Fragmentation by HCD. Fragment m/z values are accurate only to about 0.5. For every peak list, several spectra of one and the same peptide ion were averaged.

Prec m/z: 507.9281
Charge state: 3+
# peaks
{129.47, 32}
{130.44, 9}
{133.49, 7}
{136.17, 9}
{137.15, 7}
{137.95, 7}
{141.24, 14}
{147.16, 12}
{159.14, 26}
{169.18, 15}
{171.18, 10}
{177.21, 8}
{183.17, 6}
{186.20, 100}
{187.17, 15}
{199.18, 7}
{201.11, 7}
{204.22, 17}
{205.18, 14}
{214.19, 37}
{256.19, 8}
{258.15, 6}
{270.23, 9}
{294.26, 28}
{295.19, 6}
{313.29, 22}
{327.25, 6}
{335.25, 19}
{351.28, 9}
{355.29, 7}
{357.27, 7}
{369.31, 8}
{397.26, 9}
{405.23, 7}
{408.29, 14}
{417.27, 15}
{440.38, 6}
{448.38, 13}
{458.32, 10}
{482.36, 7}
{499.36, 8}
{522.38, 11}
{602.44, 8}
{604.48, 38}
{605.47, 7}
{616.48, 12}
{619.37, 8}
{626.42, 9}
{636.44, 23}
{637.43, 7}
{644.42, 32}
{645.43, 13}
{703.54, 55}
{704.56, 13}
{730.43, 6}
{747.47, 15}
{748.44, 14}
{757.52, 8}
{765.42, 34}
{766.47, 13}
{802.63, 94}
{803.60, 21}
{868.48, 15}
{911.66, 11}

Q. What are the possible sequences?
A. KVTEWIENNGFGK
Confidence in the match: very high, 99%

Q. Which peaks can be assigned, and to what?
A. 147.16 y1, 204.22 y2, 351.28 y3, 408.29 y4, 522.38 y5, 636.44 y6, 765.42 y7, 458.32 b4, 644.42 b5, 757.52 b6, 186.20 y2-H2O, 619.37 y6-NH3, 626.42 b5-H2O, 868.48 b7-H2O, 159.14 imm(W), 637.43 y6 M+1, 645.43 b5 M+1, 766.47 y7 M+1

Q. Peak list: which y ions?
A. y1, y2, y3, y4, y5, y6 and y7.